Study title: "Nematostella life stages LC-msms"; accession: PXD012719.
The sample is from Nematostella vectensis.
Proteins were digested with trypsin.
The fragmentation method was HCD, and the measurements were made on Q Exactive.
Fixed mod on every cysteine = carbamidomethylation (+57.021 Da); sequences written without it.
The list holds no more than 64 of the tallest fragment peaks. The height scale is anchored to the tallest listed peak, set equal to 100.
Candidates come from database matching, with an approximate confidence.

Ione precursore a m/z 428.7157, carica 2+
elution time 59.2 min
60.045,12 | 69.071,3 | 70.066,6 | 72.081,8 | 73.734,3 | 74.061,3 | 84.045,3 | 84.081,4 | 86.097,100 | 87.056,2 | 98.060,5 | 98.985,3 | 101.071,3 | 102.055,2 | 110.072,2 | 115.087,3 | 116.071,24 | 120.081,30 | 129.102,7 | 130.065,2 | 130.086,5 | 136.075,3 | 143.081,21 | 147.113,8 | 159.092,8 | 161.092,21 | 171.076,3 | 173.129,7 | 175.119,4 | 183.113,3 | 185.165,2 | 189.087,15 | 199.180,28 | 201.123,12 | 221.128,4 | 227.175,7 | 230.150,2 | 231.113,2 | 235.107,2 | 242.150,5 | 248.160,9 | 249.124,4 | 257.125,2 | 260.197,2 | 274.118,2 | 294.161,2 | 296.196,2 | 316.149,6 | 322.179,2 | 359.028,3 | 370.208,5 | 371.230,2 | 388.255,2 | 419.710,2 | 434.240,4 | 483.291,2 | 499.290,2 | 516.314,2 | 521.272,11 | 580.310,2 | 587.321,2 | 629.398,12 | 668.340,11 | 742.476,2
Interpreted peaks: [(60.045, "a1"), (74.061, "T immonium"), (84.081, "K-NH3 immonium"), (120.081, "F immonium"), (129.102, "y1-H2O"), (130.086, "y1-NH3"), (147.113, "y1"), (159.092, "W immonium"), (161.092, "a2"), (171.076, "b2-H2O"), (189.087, "b2"), (230.150, "y2-H2O"), (248.160, "y2"), (419.710, "p-H2O++"), (434.240, "y3"), (521.272, "y4"), (668.340, "y5")]
Best hit: STFSWTK
Probability: 0.99
Mods: none
Elemental formula: C40H57N9O12
Species: Nematostella vectensis
Measured neutral mass: 855.417 Da